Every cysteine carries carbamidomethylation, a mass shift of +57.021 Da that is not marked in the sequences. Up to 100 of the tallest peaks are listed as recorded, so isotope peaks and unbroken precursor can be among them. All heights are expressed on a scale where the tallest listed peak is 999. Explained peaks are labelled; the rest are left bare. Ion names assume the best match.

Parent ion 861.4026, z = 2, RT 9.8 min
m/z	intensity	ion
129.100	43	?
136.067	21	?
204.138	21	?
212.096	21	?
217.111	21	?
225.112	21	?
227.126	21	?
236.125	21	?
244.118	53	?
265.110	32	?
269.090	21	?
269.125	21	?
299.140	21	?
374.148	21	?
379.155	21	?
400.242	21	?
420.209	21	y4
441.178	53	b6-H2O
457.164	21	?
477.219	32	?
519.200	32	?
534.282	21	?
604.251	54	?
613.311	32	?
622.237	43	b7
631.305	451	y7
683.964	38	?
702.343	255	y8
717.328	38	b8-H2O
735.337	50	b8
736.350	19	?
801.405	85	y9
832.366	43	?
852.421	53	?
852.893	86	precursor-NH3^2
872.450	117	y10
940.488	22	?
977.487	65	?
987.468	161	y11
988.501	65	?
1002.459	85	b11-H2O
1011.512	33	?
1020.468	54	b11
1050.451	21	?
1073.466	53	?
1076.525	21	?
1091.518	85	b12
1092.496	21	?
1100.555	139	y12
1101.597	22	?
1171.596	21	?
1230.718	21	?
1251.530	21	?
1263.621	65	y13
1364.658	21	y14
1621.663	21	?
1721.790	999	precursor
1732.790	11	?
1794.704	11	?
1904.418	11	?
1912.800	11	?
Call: GADGGTYIDAVAPGGSADK (near certain)
PTMs: none | Calculated monoisotopic mass: 1720.7904 Da | Cleavages seen: 9 of 18 | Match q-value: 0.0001 | Residues whose order the peaks leave open: G1-G5, P13-G15, S16-K19

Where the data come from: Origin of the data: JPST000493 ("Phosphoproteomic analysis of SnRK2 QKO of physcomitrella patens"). Sample conditions: organism: Physcomitrella patens. The digestion used trypsin. The instrument in this experiment was TripleTOF 5600.